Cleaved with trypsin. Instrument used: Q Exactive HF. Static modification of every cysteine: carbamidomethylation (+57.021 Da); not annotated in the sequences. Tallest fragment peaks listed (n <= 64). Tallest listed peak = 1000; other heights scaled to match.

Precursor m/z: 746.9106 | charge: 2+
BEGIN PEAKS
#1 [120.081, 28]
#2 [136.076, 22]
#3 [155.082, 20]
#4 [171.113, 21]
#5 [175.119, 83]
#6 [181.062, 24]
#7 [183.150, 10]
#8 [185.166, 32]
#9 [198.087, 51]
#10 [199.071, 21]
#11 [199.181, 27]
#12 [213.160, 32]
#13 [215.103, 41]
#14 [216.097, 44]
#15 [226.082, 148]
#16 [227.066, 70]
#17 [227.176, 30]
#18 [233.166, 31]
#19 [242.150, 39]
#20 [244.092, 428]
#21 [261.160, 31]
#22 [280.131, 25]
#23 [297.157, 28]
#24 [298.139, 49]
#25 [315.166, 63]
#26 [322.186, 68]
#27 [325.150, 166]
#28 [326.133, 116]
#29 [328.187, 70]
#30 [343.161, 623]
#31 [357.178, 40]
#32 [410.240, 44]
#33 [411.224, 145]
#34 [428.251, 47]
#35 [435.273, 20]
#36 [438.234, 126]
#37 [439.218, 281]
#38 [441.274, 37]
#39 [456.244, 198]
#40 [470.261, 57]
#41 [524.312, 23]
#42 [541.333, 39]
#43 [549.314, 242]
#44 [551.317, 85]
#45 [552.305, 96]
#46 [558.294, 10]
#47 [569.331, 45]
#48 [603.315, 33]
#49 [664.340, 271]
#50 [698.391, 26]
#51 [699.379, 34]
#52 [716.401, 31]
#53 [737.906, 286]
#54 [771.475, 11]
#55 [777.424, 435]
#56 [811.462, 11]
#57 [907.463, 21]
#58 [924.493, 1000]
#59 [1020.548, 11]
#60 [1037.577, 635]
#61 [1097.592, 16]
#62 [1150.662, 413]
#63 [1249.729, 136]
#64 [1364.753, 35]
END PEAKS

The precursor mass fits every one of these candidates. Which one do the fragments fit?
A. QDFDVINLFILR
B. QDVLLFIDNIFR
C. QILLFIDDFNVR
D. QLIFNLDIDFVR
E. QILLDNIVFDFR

The answer is B. Matched b and y ions: 4 for A, 16 for B, 3 for C, 3 for D and 4 for E.

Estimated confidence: confident, 99%
Assigned peaks: 120.08 [Imm-F], 175.12 [y1], 185.17 [VL-CO internal], 199.18 [LL-CO internal], 213.16 [VL internal], 215.10 [DV internal], 216.10 [a2], 226.08 [b2-H2O], 227.07 [b2-NH3], 227.18 [LL internal], 233.17 [LF-CO internal], 244.09 [b2], 261.16 [LF internal], 315.17 [a3], 322.19 [y2], 325.15 [b3-H2O], 326.13 [b3-NH3], 328.19 [DVL internal], 343.16 [b3], 428.25 [a4], 435.27 [y3], 438.23 [b4-H2O], 439.22 [b4-NH3], 441.27 [DVLL internal], 456.24 [b4], 541.33 [a5], 549.31 [y4], 551.32 [b5-H2O], 552.31 [b5-NH3], 569.33 [b5], 664.34 [y5], 698.39 [b6-H2O], 716.40 [b6], 737.91 [prec-H2O²⁺], 777.42 [y6], 907.46 [y7-NH3], 924.49 [y7], 1020.55 [y8-NH3], 1037.58 [y8], 1150.66 [y9], 1249.73 [y10], 1364.75 [y11]